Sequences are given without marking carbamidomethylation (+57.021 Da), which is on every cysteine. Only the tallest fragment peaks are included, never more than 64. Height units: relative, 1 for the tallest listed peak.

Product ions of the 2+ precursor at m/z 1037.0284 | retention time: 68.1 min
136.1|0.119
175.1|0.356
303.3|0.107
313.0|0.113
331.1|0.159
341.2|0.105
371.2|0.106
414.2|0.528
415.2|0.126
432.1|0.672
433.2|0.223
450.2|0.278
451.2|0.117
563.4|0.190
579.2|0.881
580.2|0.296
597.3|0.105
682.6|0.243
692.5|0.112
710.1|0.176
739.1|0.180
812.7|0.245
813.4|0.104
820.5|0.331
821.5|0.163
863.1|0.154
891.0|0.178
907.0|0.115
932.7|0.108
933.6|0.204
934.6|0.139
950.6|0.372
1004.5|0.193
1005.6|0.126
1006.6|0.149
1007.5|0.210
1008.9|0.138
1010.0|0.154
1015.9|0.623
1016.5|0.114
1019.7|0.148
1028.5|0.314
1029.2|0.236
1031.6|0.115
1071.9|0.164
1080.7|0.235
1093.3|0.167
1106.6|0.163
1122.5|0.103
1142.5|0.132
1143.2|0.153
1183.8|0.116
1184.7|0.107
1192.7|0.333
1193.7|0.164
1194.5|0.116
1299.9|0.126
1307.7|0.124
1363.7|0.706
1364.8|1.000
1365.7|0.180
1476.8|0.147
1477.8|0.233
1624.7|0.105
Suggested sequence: [Carbamyl]-MSSTFIGNSTAIQELFKR
Confidence: 80%
Precursor neutral mass: 2072.042 Da
Matched peaks:
mz,ion
303.3,y2
563.4,y4
692.5,y5
820.5,y6
933.6,y7
1004.5,y8
1192.7,y10
1363.7,y12
682.6,y12++
1476.8,y13
739.1,y13++
812.7,y14++
863.1,y15++
907.0,y16++
597.3,b5
331.1,b3-H2O
432.1,b4-H2O
579.2,b5-H2O
1122.5,b11-H2O
175.1,y1 or b1
450.2,y3 or b4
1028.5,precursor-H2O++
433.2,b4-H2O iso1
580.2,b5-H2O iso1
821.5,y6 iso1
934.6,y7 iso1
1005.6,y8 iso1
1193.7,y10 iso1

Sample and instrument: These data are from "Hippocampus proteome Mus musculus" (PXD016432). Source organism: Mus musculus. Cleavage enzyme: trypsin. Acquisition details: instrument Orbitrap Fusion ETD, fragmentation HCD. Fragment masses are of low resolution, good to about 0.5 m/z.